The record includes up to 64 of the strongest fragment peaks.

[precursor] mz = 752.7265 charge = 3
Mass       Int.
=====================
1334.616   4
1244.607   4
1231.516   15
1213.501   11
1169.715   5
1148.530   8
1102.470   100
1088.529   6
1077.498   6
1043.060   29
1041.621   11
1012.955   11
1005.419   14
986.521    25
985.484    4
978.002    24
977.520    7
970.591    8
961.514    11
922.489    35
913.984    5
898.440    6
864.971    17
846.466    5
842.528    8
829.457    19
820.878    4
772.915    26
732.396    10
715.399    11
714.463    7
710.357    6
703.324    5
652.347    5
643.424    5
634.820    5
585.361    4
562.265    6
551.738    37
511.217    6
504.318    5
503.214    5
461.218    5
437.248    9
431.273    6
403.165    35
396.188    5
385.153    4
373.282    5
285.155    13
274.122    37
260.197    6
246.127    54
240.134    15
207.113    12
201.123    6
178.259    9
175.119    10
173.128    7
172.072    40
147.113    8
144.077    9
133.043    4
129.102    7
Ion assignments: {"y1": 175.119, "y3": 431.273, "y5": 643.424, "y6": 714.463, "y7": 842.528, "y8": 970.591, "y9": 1041.621, "y10": 1169.715, "y10 2+": 585.361, "y12 2+": 715.399, "y13 2+": 772.915, "y14 2+": 829.457, "y15 2+": 864.971, "y16 2+": 922.489, "y17 2+": 986.521, "y18 2+": 1043.060, "b1": 172.072, "b2": 285.155, "y16-NH3 2+": 913.984, "y17-H2O 2+": 977.520, "y17-NH3 2+": 978.002, "b3-NH3": 396.188, "b4-NH3": 511.217, "a1": 144.077}
Call: [+43.0058]-QIQDAIDMEKAQQALVQKR
Confidence: 85%
Modified residues: carbamylation on the N-terminus | Molecular formula: C94H162N30O32S | Calculated mass: 2255.1692 Da | Mass error: -5.1 ppm | Backbone bonds with an ion: 15 of 18 | Source protein: ATP synthase peripheral stalk subunit b, mitochondrial (Atp5pb, Q9CQQ7) | Organism: Mus musculus

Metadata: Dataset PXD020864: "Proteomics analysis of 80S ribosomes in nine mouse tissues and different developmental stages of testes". Organism: Mus musculus. The study profiles the protein composition of 80S monosomes purified from nine adult mouse tissues to look for tissue-specific ribosome heterogeneity. It also profiles testes at 1, 2, 3 and 4 weeks after birth to follow ribosome composition during testis development. Experimental condition: material: kidney; time: adult; extract: 80S ribosome (monosome) proteins. The digestion used trypsin. Recorded with HCD fragmentation (instrument: Orbitrap Fusion Lumos).